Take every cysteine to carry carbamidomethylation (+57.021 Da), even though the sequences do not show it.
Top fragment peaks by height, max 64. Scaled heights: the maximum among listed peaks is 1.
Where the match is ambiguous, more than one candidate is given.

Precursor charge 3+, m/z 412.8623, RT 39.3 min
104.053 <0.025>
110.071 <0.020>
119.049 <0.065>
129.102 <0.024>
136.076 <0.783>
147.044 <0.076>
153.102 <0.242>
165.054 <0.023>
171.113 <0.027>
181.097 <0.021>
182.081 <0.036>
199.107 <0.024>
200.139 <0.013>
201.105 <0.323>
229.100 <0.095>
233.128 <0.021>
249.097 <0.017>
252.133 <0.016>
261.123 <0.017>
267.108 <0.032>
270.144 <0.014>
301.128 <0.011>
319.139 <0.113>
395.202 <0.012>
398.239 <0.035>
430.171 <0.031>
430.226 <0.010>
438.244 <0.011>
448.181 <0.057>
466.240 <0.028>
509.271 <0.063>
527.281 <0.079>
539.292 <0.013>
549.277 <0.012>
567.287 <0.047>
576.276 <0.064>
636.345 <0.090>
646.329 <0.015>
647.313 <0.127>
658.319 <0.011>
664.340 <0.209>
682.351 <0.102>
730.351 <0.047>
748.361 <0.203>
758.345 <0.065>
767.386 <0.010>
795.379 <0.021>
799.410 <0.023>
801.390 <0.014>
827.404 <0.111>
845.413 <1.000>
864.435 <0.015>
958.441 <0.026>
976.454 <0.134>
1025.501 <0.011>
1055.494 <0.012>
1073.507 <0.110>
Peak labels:
y7+	845.413
imm Y	136.076
int PM-CO	201.105
int PTAKEH	664.340
y6+	748.361
y8+	976.454
y5+	647.313
y2+	319.139
y7-H2O+	827.404
y9+	1073.507
int PM	229.100
int PTAKE	527.281
y4+	576.276
y3+	448.181
y6-H2O+	730.351
y1+	182.081
int PTAK	398.239
int EH	267.108
y3-H2O+	430.171
int AKEH	466.240
int PT-CO	171.113
y8-H2O+	958.441
imm M	104.053
int PT	199.107
a2+	233.128
int PT-H2O	181.097
imm H	110.071
b2+	261.123
int EH-H2O	249.097
int PTA-H2O	252.133
int PTA	270.144
int AK	200.139
b7++	395.202
b9+	1055.494
y2-H2O+	301.128
int TAKE	430.226
Peptide call: YPMPTAKEHY
Confidence: 99%
PTMs: none; Formula: C57H81N13O16S; Bond coverage: 9 of 9; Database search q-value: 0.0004; Observed mass: 1235.565 Da; Residues whose order the peaks leave open: none

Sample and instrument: The sample: organism: Homo sapiens infected with Mycobacterium bovis BCG; strain: THP-1; material: macrophage-like cells (PMA-differentiated); treatment: infection with BCG-GFP; extract: HLA class I-bound peptides (W6/32 immunoprecipitation); fraction: pooled odd HPLC fractions. These are peptides measured without any protease digest. The mass spectrometer used for acquisition was Orbitrap Fusion Lumos.